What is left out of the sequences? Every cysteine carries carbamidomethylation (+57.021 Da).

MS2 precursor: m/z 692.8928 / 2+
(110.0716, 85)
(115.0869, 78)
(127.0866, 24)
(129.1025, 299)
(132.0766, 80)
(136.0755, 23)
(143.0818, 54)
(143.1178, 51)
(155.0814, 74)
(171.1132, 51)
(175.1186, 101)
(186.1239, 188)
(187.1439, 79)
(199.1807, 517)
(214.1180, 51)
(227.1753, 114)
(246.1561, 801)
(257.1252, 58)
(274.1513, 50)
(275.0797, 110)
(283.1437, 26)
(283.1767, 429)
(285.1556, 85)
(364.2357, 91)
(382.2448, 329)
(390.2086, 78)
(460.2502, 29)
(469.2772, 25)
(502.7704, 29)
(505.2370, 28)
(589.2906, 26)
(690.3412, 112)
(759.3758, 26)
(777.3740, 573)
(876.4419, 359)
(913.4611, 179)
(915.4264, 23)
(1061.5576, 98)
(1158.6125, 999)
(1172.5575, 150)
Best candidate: IIPGKVSTEVDAR, probability 0.99
PTMs: none; Matched intensity: 73%; Bond coverage: 10 of 12; Protein's organism: Verticillium dahliae; Order taken from the database: V10-D11
Interpreted peaks:
internal PG-CO: 127.09
internal PG: 155.08
y1+: 175.12
internal GK: 186.12
a2+: 199.18
b2+: 227.18
y2+: 246.16
internal PGK: 283.18
internal PGKV: 382.24
y4+: 460.25
internal PGKVS: 469.28
y9++: 502.77
y5+: 589.29
y6+: 690.34
y7+: 777.37
y8+: 876.44
y10+: 1061.56
y11+: 1158.61

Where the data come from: Organism(s): Verticillium dahliae JR2. Sample conditions: strain: JR2; material: mycelium; medium: potato dextrose medium; time: 5 days growth; extract: GFP-Trap pull-down eluate. The peptides result from digestion with trypsin. Spectra were acquired on Q Exactive HF. The software merged each recognised isotope cluster into one peak at charge 1.